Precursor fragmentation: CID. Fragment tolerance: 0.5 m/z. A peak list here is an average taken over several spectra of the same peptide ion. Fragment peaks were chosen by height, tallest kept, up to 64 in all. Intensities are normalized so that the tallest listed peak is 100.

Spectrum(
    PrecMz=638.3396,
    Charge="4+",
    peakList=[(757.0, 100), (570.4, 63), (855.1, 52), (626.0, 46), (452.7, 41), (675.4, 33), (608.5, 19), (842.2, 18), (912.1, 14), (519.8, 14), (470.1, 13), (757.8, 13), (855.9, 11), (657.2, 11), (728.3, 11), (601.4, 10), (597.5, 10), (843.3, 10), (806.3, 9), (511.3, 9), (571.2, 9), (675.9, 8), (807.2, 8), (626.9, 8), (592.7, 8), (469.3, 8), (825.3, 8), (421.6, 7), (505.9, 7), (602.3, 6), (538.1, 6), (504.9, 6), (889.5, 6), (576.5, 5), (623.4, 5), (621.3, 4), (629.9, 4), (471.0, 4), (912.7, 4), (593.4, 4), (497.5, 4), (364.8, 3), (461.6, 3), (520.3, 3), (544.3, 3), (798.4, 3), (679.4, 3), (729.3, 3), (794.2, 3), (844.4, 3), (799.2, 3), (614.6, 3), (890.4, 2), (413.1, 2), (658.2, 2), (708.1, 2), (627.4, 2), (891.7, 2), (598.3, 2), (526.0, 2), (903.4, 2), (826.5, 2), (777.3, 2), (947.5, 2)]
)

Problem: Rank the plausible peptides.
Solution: HATFSIANPVYVGNAAWAHILAAR
Est. probability: 99%
Lower-ranked matches: none close

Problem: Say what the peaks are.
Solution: b9 2+ 470.1, b10 2+ 519.8, y16 3+ 570.4, y11 2+ 597.5, b11 2+ 601.4, y17 3+ 608.5, y12 2+ 626.0, b6 657.2, b6 13C 658.2, y13 2+ 675.4, b13 2+ 679.4, b7 728.3, b7 13C 729.3, y14 2+ 757.0, y15 2+ 806.3, b8-NH3 825.3, b8 842.2, b8 13C 843.3, y16 2+ 855.1, y17 2+ 912.1